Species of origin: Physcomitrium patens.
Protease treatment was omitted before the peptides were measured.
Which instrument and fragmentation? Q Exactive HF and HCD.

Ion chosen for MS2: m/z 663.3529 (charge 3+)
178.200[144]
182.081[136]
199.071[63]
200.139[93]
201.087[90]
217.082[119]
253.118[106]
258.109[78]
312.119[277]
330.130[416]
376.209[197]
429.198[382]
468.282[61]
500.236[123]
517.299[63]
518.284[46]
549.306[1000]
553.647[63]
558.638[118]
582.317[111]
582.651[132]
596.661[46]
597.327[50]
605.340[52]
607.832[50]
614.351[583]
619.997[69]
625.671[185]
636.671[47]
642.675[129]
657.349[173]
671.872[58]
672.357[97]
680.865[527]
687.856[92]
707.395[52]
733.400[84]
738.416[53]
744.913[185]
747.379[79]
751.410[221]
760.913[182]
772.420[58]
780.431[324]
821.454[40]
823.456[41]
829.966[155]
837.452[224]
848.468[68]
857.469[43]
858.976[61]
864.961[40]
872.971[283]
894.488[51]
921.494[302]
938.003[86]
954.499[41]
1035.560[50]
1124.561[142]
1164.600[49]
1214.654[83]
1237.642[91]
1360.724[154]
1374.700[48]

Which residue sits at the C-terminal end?
That is glutamine (Q).

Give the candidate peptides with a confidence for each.
[Acetyl]-ASEVAKPVENGIHPKLEQ (confidence 99%)

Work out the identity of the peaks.
199.071 (SE-H2O internal), 200.139 (AK internal), 201.087 (b2), 217.082 (SE internal), 258.109 (y2-H2O), 312.119 (b3-H2O), 330.130 (b3), 376.209 (y6++), 429.198 (b4), 468.282 (PKLE internal), 500.236 (b5), 517.299 (y4), 518.284 (y9++), 553.647 (y15+++), 596.661 (y16+++), 597.327 (y5-NH3), 614.351 (y5), 625.671 (y17+++), 657.349 (precursor-H2O+++), 672.357 (y12-NH3++), 680.865 (y12++), 687.856 (b13++), 733.400 (y6-H2O), 744.913 (y13++), 751.410 (y6), 780.431 (y14++), 821.454 (y15-NH3++), 829.966 (y15++), 894.488 (y16++), 921.494 (b17++), 938.003 (y17++), 1035.560 (y9), 1124.561 (b11), 1164.600 (y10), 1237.642 (b12), 1360.724 (y12), 1374.700 (b13)